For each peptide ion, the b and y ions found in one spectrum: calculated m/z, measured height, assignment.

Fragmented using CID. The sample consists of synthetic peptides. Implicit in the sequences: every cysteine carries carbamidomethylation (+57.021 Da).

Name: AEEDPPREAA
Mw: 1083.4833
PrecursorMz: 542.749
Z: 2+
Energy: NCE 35
Mz: [201.087, 320.674, 330.130, 442.709, 445.157, 446.236, 462.707, 498.225, 507.230, 639.262, 640.341, 755.368, 795.363, 884.411, 924.406]
intensity: [18, 12, 7, 13, 59, 12, 3, 59, 3, 2, 100, 16, 3, 16, 2]
label: ["b2", "y6 2+", "b3", "y8 2+", "b4", "y4", "b8 2+", "b9 2+", "y9 2+", "b6", "y6", "y7", "b7", "y8", "b8"]

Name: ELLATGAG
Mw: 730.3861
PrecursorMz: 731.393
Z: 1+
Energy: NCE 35
Mz: [243.134, 305.146, 356.218, 376.183, 427.255, 489.267, 528.303, 585.324, 656.361]
intensity: [2, 7, 4, 13, 10, 11, 30, 22, 100]
label: ["b2", "y4", "b3", "y5", "b4", "y6", "b5", "b6", "b7"]

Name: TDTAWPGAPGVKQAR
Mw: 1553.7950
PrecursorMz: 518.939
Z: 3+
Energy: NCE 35
Mz: [217.082, 318.130, 378.230, 389.167, 413.748, 442.259, 490.785, 502.310, 575.246, 583.825, 591.301, 601.378, 619.344, 655.330, 658.399, 669.867, 672.299, 690.849, 727.381, 729.320]
intensity: [6, 2, 2, 7, 1, 4, 100, 5, 16, 47, 1, 1, 17, 2, 2, 37, 3, 1, 2, 1]
label: ["b2", "b3", "y7 2+", "b4", "y8 2+", "y9 2+", "y10 2+", "y4", "b5", "y11 2+", "b12 2+", "y5", "y12 2+", "b13 2+", "y6", "y13 2+", "b6", "b14 2+", "y14 2+", "b7"]

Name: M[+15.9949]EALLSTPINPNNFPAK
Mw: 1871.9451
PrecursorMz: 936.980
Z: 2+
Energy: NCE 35
Mz: [315.203, 348.122, 461.206, 462.271, 556.298, 574.291, 576.314, 650.338, 661.323, 762.370, 763.422, 787.410, 798.941, 901.453, 972.507, 1014.537, 1086.550, 1111.589, 1212.637, 1297.646, 1299.669, 1411.689, 1412.753, 1525.837, 1558.757, 1726.847]
intensity: [7, 9, 10, 7, 4, 22, 2, 1, 9, 16, 6, 30, 2, 20, 4, 2, 12, 100, 32, 2, 48, 6, 23, 6, 14, 2]
label: ["y3", "b3", "b4", "y4", "y10 2+", "b5", "y5", "y12 2+", "b6", "b7", "y14 2+", "y7", "y15 2+", "y8", "b9", "y9", "b10", "y10", "y11", "b12", "y12", "b13", "y13", "y14", "b14", "b16"]

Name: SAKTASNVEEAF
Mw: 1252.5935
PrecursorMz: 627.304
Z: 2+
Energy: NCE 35
Mz: [237.123, 287.171, 366.166, 380.203, 388.219, 444.725, 459.256, 495.209, 509.246, 544.765, 546.288, 548.269, 583.788, 594.277, 660.331, 708.320, 759.400, 795.352, 866.389, 888.442, 967.437, 1017.485, 1088.522, 1095.532]
intensity: [10, 3, 5, 3, 2, 5, 9, 16, 30, 100, 9, 6, 8, 9, 7, 3, 26, 9, 3, 16, 9, 31, 19, 2]
label: ["y2", "b3", "y3", "b8 2+", "b4", "b9 2+", "b5", "y4", "b10 2+", "b11 2+", "b6", "y10 2+", "y11 2+", "y5", "b7", "y6", "b8", "y7", "y8", "b9", "y9", "b10", "b11", "y10"]

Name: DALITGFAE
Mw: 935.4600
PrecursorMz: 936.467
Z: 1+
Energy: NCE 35
Mz: [413.239, 514.287, 524.235, 571.309, 637.319, 718.377, 750.403, 789.414, 821.440]
intensity: [3, 8, 29, 9, 14, 91, 8, 100, 3]
label: ["b4", "b5", "y5", "b6", "y6", "b7", "y7", "b8", "y8"]

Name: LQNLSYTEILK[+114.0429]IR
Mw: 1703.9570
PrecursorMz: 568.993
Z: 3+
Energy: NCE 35
Mz: [175.119, 242.150, 265.674, 288.203, 322.216, 356.193, 378.758, 443.279, 469.277, 493.803, 530.341, 556.309, 575.335, 618.851, 643.425, 675.393, 709.388, 719.372, 732.414, 756.509, 765.930, 796.444, 820.420, 885.552, 949.463, 986.599, 1062.547, 1149.663, 1175.631, 1236.695]
intensity: [10, 24, 3, 37, 11, 16, 17, 4, 18, 14, 100, 23, 1, 26, 81, 16, 9, 9, 99, 26, 4, 20, 5, 10, 37, 4, 15, 2, 3, 2]
label: ["y1", "b2", "y3 2+", "y2", "y4 2+", "b3", "y5 2+", "y6 2+", "b4", "y7 2+", "y3", "b5", "y8 2+", "y9 2+", "y4", "y10 2+", "b11 2+", "b6", "y11 2+", "y5", "b12 2+", "y12 2+", "b7", "y6", "b8", "y7", "b9", "y8", "b10", "y9"]

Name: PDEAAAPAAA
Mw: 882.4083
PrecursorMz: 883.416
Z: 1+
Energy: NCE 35
Mz: [329.182, 342.130, 400.219, 413.167, 471.256, 484.204, 542.293, 555.241, 652.294, 671.336, 723.331, 794.368]
intensity: [11, 7, 9, 11, 2, 9, 1, 100, 7, 2, 23, 81]
label: ["y4", "b3", "y5", "b4", "y6", "b5", "y7", "b6", "b7", "y8", "b8", "b9"]

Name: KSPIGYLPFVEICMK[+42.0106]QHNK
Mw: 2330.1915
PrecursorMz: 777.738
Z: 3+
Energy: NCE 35
Mz: [261.156, 398.215, 414.213, 426.271, 494.229, 526.273, 550.771, 551.818, 615.292, 616.340, 646.356, 664.826, 672.882, 696.379, 738.360, 752.897, 759.440, 786.887, 827.419, 843.429, 856.493, 903.470, 924.960, 953.471, 967.499, 987.450, 1003.561, 1010.013, 1036.029, 1058.540, 1093.050, 1100.534, 1102.630, 1229.577, 1231.672, 1328.645, 1344.756, 1572.766]
intensity: [1, 2, 1, 1, 2, 3, 4, 2, 3, 3, 4, 2, 2, 6, 2, 2, 19, 17, 5, 12, 2, 1, 6, 70, 1, 13, 4, 16, 8, 100, 15, 4, 60, 4, 4, 1, 1, 6]
label: ["y2", "y3", "y6 2+", "b4", "y7 2+", "y4", "y8 2+", "b10 2+", "y9 2+", "b11 2+", "b6", "y10 2+", "b12 2+", "y5", "y11 2+", "b13 2+", "b7", "y12 2+", "y6", "y13 2+", "b8", "b15 2+", "y14 2+", "y15 2+", "b16 2+", "y7", "b9", "y16 2+", "b17 2+", "y17 2+", "b18 2+", "y8", "b10", "y9", "b11", "y10", "b12", "y12"]

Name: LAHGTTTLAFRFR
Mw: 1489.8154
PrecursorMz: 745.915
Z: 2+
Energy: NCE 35
Mz: [322.187, 341.680, 379.209, 405.243, 455.767, 478.288, 480.257, 506.290, 507.274, 556.814, 581.304, 585.325, 625.357, 653.854, 658.859, 682.352, 689.373, 696.394, 795.436, 809.478, 866.473, 910.526, 1011.573, 1013.541, 1112.621, 1169.643, 1316.711]
intensity: [42, 5, 13, 3, 8, 8, 18, 5, 5, 11, 18, 29, 16, 100, 16, 21, 45, 21, 8, 16, 16, 18, 13, 21, 11, 42, 29]
label: ["y2", "b7 2+", "b4", "y6 2+", "y7 2+", "y3", "b5", "y8 2+", "b10 2+", "y9 2+", "b6", "y10 2+", "y4", "y11 2+", "b12 2+", "b7", "y12 2+", "y5", "b8", "y6", "b9", "y7", "y8", "b10", "y9", "y10", "b12"]

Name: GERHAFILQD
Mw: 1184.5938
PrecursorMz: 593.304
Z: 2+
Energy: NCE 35
Mz: [262.103, 343.172, 349.672, 375.187, 406.214, 462.756, 480.231, 488.271, 500.272, 526.785, 551.268, 564.793, 635.340, 698.337, 706.377, 811.421, 843.436, 924.505]
intensity: [10, 2, 4, 9, 16, 30, 5, 5, 4, 100, 12, 1, 4, 16, 1, 39, 2, 34]
label: ["y2", "b3", "b6 2+", "y3", "b7 2+", "b8 2+", "b4", "y4", "y8 2+", "b9 2+", "b5", "y9 2+", "y5", "b6", "y6", "b7", "y7", "b8"]

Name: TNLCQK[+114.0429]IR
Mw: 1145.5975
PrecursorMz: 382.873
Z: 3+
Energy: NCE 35
Mz: [175.119, 216.098, 265.674, 288.203, 329.182, 409.719, 430.208, 466.261, 486.750, 489.213, 523.282, 530.341, 617.271, 658.399, 818.430]
intensity: [13, 28, 15, 39, 17, 32, 7, 100, 2, 5, 17, 12, 3, 5, 1]
label: ["y1", "b2", "y3 2+", "y2", "b3", "y5 2+", "b6 2+", "y6 2+", "b7 2+", "b4", "y7 2+", "y3", "b5", "y4", "y5"]

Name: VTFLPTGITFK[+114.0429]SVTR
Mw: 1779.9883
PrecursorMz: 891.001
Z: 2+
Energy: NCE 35
Mz: [276.167, 348.192, 375.235, 461.276, 462.267, 612.341, 659.376, 660.867, 704.405, 716.398, 717.409, 790.943, 829.482, 841.467, 851.473, 952.521, 1065.605, 1077.598, 1122.627, 1223.674, 1319.736, 1320.727, 1433.811, 1580.880]
intensity: [1, 5, 1, 7, 9, 1, 1, 60, 9, 2, 20, 10, 5, 3, 10, 28, 6, 1, 11, 6, 3, 100, 2, 1]
label: ["y2", "b3", "y3", "b4", "y4", "y10 2+", "b6", "y11 2+", "y5", "b7", "y12 2+", "y13 2+", "b8", "y14 2+", "y6", "y7", "y8", "b10", "y9", "y10", "b11", "y11", "y12", "y13"]

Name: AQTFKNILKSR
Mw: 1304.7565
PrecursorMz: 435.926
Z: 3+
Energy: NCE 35
Mz: [175.119, 200.103, 252.169, 262.151, 301.151, 308.711, 365.732, 390.246, 402.224, 429.780, 503.330, 553.838, 566.330, 576.314, 616.414, 617.867, 690.357, 730.457, 803.441, 858.552]
intensity: [1, 12, 3, 6, 3, 2, 13, 22, 3, 6, 45, 100, 1, 3, 3, 3, 4, 7, 4, 2]
label: ["y1", "b2", "y4 2+", "y2", "b3", "y5 2+", "y6 2+", "y3", "b7 2+", "y7 2+", "y4", "y9 2+", "b10 2+", "b5", "y5", "y10 2+", "b6", "y6", "b7", "y7"]